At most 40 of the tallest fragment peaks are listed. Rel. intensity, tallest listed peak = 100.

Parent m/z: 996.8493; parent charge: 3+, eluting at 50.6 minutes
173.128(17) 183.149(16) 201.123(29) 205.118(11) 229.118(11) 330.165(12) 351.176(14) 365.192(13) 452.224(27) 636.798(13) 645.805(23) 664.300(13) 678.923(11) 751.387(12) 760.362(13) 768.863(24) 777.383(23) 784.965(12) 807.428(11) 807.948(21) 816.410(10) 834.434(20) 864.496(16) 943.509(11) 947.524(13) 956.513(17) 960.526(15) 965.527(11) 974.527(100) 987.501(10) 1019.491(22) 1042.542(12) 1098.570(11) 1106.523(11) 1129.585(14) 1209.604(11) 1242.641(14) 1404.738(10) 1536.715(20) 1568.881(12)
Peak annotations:
205.118  y_2
1098.570  y_10
351.176  b_3
452.224  b_4
664.300  b_6
777.383  b_7
1019.491  b_10
1106.523  b_11
1536.715  b_15
768.863  b_15 2+
965.527  y_9-H2O
1209.604  y_11-NH3
760.362  b_7-NH3
645.805  b_13-H2O 2+
330.165  int TLD
365.192  int INH
Top hit: NVHTPDIGGQSTTLDIIQDIINHISTVS, high, 90%
Mods: none
Chemical formula: C128H210N36O46
Mass error: +2.0 ppm
Explained intensity: 38%
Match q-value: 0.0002
From protein: Isocitrate dehydrogenase [NAD] subunit gamma, mitochondrial-like (LOC101674496, A0A8U0NTF0)
Location: 362-389

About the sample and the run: The sample is from Mustela nigripes. Semen pellets lysed in RIPA buffer with protease/phosphatase inhibitors; S-Trap tryptic digestion; C18 nanoLC (60 min) on Orbitrap Exploris 480, data-dependent top-30 HCD acquisition; label-free quantification with MSFragger/IonQuant. The sample: material: semen (pooled by diet group); method: C18 nanoLC 60 min, Orbitrap Exploris 480, data-dependent acquisition. The sample was digested using trypsin.